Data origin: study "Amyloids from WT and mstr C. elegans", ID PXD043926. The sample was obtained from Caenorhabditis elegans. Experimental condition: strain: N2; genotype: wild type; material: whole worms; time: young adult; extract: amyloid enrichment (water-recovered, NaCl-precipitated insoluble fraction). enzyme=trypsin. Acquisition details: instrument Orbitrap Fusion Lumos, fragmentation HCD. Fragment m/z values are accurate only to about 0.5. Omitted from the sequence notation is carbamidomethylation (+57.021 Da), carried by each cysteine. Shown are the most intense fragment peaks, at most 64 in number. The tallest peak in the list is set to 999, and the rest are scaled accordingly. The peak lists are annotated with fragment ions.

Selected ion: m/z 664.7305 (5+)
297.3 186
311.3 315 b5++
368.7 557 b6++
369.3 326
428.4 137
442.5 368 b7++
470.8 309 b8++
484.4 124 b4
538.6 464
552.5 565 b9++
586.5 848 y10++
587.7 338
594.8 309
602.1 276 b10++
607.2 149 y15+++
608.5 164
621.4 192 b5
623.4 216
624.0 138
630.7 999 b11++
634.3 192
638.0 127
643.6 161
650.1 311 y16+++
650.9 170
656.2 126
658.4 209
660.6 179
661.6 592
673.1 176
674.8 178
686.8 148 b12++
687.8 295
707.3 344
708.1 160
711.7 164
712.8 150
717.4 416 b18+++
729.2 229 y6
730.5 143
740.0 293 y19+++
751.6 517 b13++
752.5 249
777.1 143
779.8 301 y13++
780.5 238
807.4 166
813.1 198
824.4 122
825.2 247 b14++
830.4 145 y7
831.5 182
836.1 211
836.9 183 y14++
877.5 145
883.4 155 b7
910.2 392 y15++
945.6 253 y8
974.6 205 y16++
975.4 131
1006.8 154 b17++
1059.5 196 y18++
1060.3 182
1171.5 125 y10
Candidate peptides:
1) IRTIHDFGYVGLEFLHIHPEDTGTYTCK (confidence 99%)
Mass error: +0.9 ppm; Bonds covered: 17 of 27; Protein: Kettin homolog (ketn-1, V6CLP5); Position in protein: 2043-2070; Taxon: Caenorhabditis elegans; Observed mass: 3318.616 Da; Order not shown by the fragments: I1-I4, H16-I17, P19-E20, G23-K28